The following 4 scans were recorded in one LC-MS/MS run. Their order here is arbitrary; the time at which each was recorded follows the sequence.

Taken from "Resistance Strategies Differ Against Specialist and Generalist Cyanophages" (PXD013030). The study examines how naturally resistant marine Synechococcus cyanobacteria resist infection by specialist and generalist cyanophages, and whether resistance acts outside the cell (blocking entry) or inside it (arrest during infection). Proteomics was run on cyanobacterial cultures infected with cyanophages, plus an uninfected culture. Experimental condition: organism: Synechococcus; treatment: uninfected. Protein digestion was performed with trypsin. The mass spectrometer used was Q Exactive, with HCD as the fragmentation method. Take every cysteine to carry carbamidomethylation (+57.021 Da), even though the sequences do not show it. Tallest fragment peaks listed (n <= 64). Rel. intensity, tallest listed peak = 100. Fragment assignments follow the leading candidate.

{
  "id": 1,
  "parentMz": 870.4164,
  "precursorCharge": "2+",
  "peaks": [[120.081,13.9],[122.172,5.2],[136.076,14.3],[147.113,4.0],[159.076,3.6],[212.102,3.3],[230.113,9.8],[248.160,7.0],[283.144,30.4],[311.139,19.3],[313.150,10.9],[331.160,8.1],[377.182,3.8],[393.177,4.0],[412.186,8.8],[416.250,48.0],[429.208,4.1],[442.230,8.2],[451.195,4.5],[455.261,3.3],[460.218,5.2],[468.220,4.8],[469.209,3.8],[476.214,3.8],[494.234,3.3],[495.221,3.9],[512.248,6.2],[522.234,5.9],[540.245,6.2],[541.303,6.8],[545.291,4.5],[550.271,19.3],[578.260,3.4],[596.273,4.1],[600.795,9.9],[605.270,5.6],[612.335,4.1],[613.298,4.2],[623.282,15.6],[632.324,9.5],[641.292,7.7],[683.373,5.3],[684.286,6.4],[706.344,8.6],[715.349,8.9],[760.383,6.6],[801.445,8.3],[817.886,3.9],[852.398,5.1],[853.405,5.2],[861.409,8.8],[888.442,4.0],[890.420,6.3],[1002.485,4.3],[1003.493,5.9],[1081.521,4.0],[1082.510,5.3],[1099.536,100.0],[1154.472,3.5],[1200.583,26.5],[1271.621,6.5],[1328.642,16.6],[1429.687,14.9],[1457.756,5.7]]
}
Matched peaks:
120.081  Imm-F
136.076  Imm-Y
147.113  y1
159.076  internal-TG
212.102  internal-PN
230.113  internal-TGA
248.160  y2
283.144  a2
311.139  b2
313.150  internal-TPN
331.160  internal-TGAT
393.177  internal-YTGA
412.186  b3
416.250  y4
451.195  b4-H2O
468.220  internal-PNQQ
469.209  b4
512.248  a5
522.234  b5-H2O
540.245  b5
545.291  y5
550.271  y10²⁺
600.795  y11²⁺
613.298  a6
623.282  b6-H2O
632.324  y6
641.292  b6
706.344  y14-H2O²⁺
715.349  y14²⁺
760.383  y7
861.409  p-H2O²⁺
888.442  y8
1002.485  y9
1081.521  y10-H2O
1082.510  y10-NH3
1099.536  y10
1200.583  y11
1271.621  y12
1328.642  y13
1429.687  y14
Putative peptide: FYTGATPNQQSEPATK, probability 0.99
Eluted at 78.4 min

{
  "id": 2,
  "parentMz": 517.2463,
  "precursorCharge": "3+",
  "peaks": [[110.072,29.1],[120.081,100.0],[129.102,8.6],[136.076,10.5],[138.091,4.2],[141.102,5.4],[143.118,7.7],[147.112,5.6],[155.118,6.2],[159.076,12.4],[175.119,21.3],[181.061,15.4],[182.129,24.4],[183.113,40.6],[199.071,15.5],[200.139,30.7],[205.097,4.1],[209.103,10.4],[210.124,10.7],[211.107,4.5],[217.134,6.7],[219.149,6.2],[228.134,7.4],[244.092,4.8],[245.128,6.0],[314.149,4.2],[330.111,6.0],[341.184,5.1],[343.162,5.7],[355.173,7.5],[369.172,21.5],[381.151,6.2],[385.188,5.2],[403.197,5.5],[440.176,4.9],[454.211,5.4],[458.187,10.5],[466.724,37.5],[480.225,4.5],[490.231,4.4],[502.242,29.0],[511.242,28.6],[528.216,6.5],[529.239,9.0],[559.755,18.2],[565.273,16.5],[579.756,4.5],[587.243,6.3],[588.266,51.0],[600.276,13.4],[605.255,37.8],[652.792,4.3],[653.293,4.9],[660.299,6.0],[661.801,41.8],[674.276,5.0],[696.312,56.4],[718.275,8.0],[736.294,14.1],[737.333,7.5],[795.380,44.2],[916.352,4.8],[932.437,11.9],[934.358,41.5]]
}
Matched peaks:
110.072  Imm-H
120.081  Imm-F
175.119  y1
200.139  a2
205.097  internal-FG
209.103  internal-AH
210.124  b2-H2O
211.107  b2-NH3
228.134  b2
244.092  internal-GN(deam)A
369.172  b7-H2O²⁺
381.151  internal-GN(deam)AH
466.724  y7²⁺
502.242  y8²⁺
511.242  p-H2O³⁺
529.239  b5-H2O
559.755  y9²⁺
565.273  y4
579.756  y10-NH3²⁺
588.266  y10²⁺
600.276  b6-H2O
652.792  y11-H2O²⁺
653.293  y11-NH3²⁺
661.801  y11²⁺
696.312  y5
737.333  b7-H2O
795.380  y6
932.437  y7
Putative peptide: QVFGN(deam)AHVMNFER, probability 0.99
Eluted at 140.8 min

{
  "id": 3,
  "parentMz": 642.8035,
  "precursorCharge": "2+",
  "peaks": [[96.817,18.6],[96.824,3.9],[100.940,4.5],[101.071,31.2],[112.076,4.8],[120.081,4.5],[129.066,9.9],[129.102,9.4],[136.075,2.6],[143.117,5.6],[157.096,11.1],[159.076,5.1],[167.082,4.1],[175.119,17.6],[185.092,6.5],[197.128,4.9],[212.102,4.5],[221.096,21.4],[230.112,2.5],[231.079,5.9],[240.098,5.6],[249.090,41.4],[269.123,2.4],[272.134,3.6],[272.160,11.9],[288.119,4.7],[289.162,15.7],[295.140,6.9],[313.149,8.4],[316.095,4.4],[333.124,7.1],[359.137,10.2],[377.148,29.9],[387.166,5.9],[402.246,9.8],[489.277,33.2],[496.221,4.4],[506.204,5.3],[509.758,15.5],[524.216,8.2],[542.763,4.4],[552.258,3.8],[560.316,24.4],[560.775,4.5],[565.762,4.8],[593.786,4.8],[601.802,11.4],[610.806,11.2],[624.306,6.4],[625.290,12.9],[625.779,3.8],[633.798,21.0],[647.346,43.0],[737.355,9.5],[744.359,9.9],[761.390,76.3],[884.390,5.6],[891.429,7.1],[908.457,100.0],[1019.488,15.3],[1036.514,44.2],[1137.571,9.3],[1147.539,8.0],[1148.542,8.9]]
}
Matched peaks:
101.071  Imm-Q
120.081  Imm-F
159.076  internal-SA
175.119  y1
185.092  b2-CH4SO
212.102  internal-TQ-H2O
221.096  a2
230.112  internal-TQ
231.079  b2-H2O
249.090  b2
272.134  y2-NH3
272.160  internal-ASL
289.162  y2
313.149  b3-CH4SO
359.137  b3-H2O
377.148  b3
402.246  y3
489.277  y4
496.221  a4
506.204  b4-H2O
509.758  y9-H2O²⁺
524.216  b4
560.316  y5
560.775  y10-NH3²⁺
610.806  p-CH4SO²⁺
633.798  p-H2O²⁺
647.346  y6
744.359  y7-NH3
761.390  y7
891.429  y8-NH3
908.457  y8
1019.488  y9-NH3
1036.514  y9
1137.571  y10
Putative peptide: M(ox)TQFNSASLNR, probability 0.99
Eluted at 81.3 min

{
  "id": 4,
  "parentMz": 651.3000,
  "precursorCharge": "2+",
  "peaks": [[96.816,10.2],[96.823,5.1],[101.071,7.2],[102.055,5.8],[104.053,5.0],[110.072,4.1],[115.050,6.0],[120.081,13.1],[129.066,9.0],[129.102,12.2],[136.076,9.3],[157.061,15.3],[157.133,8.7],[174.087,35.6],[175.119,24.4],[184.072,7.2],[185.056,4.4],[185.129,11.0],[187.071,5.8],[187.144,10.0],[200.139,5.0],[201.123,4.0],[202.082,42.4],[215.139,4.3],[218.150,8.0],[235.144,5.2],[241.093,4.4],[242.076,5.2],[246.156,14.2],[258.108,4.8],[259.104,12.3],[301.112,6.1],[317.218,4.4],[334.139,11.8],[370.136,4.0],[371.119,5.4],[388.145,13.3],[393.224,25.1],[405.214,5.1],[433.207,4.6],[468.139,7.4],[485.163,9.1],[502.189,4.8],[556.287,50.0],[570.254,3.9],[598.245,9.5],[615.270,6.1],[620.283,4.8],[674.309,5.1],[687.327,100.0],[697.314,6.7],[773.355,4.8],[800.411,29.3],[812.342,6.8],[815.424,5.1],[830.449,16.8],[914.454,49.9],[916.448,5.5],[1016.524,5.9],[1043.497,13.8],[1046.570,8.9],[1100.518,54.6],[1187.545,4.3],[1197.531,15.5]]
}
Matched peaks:
102.055  Imm-E
104.053  Imm-M
120.081  Imm-F
136.076  Imm-Y
174.087  a2
175.119  y1
184.072  b2-H2O
185.056  b2-NH3
187.071  internal-GE
202.082  b2
241.093  b3-H2O
242.076  b3-NH3
246.156  y2
259.104  b3
301.112  internal-GEN
370.136  b4-H2O
371.119  b4-NH3
388.145  b4
393.224  y3
485.163  b5-NH3
502.189  b5
556.287  y4
598.245  b6-NH3
615.270  b6
687.327  y5
800.411  y6
914.454  y7
1043.497  y8
1100.518  y9
1187.545  y10
Putative peptide: NSGENIMYFAR, probability 0.99
Eluted at 137.9 min